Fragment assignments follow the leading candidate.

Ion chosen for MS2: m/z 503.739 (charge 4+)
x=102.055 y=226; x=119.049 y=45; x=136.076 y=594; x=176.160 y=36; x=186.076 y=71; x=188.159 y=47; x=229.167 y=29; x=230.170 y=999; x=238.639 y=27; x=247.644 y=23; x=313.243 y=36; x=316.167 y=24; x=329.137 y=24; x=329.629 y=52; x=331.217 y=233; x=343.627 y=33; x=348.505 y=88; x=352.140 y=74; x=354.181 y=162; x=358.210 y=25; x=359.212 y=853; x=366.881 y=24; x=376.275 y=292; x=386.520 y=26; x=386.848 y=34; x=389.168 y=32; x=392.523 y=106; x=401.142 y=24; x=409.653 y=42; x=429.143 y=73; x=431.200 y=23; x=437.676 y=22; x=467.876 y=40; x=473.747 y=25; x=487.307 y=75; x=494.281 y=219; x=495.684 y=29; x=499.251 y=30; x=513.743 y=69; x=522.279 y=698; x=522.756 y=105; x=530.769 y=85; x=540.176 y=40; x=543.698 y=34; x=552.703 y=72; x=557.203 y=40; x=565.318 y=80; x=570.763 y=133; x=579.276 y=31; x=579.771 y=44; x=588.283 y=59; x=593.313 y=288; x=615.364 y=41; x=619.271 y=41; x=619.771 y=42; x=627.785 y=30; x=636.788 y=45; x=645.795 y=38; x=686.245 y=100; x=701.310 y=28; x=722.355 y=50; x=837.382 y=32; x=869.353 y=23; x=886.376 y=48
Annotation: none
Possible sequences: unknown
Observed mass: 2010.927 Da

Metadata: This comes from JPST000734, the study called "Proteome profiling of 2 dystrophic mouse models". The specimen is from Mus musculus. Sample details: strain: C57BL/6 background; material: tibialis anterior muscle; health: mixed: healthy and Duchenne muscular dystrophy models; time: 16 weeks of age; multiplexed genotypes: wild type, mdx, mdx52 (3 mice each); fraction: IEF fraction 10. The peptides come from proteins digested with trypsin. Mass spectrometer: Q Exactive. Fragmentation method: HCD.